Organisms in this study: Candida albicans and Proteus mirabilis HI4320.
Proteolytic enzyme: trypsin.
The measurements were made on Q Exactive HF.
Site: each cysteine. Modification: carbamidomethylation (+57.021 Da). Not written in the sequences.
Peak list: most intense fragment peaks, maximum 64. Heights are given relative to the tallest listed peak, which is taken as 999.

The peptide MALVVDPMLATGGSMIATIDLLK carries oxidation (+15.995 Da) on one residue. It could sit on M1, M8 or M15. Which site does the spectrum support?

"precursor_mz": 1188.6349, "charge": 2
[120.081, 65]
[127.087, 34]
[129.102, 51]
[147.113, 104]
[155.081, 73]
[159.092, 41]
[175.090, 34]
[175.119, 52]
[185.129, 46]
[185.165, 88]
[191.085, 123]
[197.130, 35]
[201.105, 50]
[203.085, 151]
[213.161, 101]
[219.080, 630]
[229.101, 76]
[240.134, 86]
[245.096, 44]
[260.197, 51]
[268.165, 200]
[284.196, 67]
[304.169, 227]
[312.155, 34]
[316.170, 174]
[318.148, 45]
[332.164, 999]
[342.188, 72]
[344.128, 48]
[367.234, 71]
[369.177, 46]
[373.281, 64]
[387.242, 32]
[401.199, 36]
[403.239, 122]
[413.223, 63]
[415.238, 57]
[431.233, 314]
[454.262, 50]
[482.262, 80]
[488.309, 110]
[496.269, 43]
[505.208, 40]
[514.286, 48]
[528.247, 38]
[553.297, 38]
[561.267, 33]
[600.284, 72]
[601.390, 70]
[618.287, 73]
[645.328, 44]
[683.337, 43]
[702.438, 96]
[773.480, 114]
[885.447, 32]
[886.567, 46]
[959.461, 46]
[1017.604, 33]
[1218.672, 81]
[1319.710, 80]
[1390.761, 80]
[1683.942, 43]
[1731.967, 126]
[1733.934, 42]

The signal assigned to b2 at 219.080, b3 at 332.164 and b4 at 431.233 is compatible with M1 and not with M8. Looking at b2 at 219.080, b3 at 332.164 and b4 at 431.233, the match is with M1, not with M15. The peptide is M[Oxidation]ALVVDPMLATGGSMIATIDLLK, with the modification on M1.

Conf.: near certain
Peak labels: 147.113 (y1); 260.197 (y2); 373.281 (y3); 488.309 (y4); 601.390 (y5); 702.438 (y6); 773.480 (y7); 886.567 (y8); 1017.604 (y9); 1218.672 (y12); 1390.761 (y14); 219.080 (b2); 332.164 (b3); 431.233 (b4); 645.328 (b6); 129.102 (y1-H2O); 155.081 (b2-CH4SO); 268.165 (b3-CH4SO); 367.234 (b4-CH4SO); 413.223 (b4-H2O); 191.085 (a2); 304.169 (a3); 403.239 (a4); 185.129 (int(AL)); 185.165 (int(LV-CO)); 201.105 (int(PM-CO)); 213.161 (int(LV)); 229.101 (int(PM)); 284.196 (int(ALV)); 312.155 (int(VDP)); 316.170 (int(MLA)); 342.188 (int(PML)); 344.128 (int(DPM))